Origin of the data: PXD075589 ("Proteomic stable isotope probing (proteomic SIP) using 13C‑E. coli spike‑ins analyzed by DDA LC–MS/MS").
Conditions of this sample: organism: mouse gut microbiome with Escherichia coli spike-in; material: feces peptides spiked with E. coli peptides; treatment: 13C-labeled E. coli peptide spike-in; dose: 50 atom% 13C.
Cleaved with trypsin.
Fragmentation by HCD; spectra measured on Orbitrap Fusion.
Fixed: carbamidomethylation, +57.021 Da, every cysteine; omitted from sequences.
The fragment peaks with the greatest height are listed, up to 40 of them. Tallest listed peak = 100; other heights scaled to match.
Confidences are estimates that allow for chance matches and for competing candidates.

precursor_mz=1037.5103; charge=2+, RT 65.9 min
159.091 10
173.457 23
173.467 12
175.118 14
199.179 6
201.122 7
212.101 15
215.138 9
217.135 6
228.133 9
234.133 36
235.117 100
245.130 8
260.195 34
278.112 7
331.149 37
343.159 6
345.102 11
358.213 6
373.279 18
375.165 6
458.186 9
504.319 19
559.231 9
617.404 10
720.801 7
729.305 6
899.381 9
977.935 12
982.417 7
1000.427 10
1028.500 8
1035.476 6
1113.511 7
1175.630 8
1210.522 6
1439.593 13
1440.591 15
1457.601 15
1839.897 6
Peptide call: HPNYNSWTLDNDIMLIK
Confidence: 99%
Calculated mass: 2072.9990 Da; Error: +3.4 ppm; Bond coverage: 8 of 16; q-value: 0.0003
Fragment annotation: 159.091 -> Imm-W; 212.101 -> int. PN; 215.138 -> int. TL; 217.135 -> int. IM-CO; 235.117 -> b2; 245.130 -> int. IM; 260.195 -> y2; 278.112 -> int. NY; 331.149 -> b3-H2O; 343.159 -> int. LDN; 345.102 -> int. DND; 358.213 -> int. IML; 373.279 -> y3; 375.165 -> int. PNY; 458.186 -> int. LDND; 504.319 -> y4; 617.404 -> y5; 720.801 -> b12-NH3 2+; 729.305 -> b12 2+; 899.381 -> b7; 982.417 -> b8-H2O; 1000.427 -> b8; 1028.500 -> precursor-H2O 2+; 1113.511 -> b9; 1175.630 -> y10; 1210.522 -> b10-H2O; 1439.593 -> b12-H2O; 1440.591 -> b12-NH3; 1457.601 -> b12; 1839.897 -> y15